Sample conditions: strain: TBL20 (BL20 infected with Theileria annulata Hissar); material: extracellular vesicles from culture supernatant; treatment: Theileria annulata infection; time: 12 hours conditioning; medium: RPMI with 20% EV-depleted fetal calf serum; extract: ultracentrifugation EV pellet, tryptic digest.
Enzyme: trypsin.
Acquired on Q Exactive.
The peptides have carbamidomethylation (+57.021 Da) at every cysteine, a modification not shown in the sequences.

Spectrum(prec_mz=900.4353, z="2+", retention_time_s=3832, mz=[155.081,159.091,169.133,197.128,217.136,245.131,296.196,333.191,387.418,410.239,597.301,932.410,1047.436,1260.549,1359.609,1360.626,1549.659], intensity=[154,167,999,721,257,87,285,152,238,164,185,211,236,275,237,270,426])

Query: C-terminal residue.
Lysine, K.

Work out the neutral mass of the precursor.
Neutral mass = 2 × (m/z − 1.00728) = 1798.856 Da.

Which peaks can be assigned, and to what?
ion	m/z
immonium W	159.09
a2	217.14
b2	245.13
internal PVV	296.20
y2	333.19
internal PVVN	410.24
y4	597.30
y7	932.41
y8	1047.44
y10	1260.55
y11	1359.61

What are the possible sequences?
IMPVVNVDGYDYTWK - 99%

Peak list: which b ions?
b2.

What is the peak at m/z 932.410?
m/z 932.410 is due to y7, that is, the last 7 residues (GYDYTWK), charge 1+.

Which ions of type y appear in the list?
y2, y4, y7, y8, y10 and y11.